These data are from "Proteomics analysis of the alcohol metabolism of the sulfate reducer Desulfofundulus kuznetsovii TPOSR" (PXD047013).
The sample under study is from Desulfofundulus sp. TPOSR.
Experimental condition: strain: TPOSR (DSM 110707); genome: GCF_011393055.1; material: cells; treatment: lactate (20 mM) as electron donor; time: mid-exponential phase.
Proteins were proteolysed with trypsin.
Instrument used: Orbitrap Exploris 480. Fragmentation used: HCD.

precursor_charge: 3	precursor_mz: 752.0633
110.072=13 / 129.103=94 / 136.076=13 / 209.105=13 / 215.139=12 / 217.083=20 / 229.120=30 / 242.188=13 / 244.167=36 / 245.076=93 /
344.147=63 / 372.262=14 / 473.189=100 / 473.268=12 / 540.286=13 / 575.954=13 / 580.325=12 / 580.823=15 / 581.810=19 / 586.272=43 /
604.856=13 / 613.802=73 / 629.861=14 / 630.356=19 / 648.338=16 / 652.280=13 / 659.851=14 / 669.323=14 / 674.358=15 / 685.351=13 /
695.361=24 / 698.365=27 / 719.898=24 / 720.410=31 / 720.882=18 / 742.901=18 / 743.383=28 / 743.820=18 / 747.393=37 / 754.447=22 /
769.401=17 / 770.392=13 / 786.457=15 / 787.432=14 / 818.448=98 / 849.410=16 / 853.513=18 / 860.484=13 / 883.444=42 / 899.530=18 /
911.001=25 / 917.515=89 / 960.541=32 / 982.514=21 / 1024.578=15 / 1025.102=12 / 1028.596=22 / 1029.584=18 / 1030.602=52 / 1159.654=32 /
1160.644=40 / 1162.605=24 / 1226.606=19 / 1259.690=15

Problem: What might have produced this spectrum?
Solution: LKAGMTLAIEPM(+15.99)VNAGTHEVR
Posterior probability: 0.99
Runners-up: none close

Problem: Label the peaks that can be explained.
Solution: 540.286 -> y(4)+, 698.365 -> y(6)+, 769.401 -> y(7)+, 883.444 -> y(8)+, 982.514 -> y(9)+, 1226.606 -> y(11)+, 613.802 -> y(11)++, 770.392 -> y(14)++, 242.188 -> b(2)+, 786.457 -> b(8)+, 899.530 -> b(9)+, 1028.596 -> b(10)+, 743.383 -> b(14)++, 1162.605 -> y(11)-CH4SO+, 581.810 -> y(11)-CH4SO++, 669.323 -> y(12)-H2O++, 110.072 -> immonium H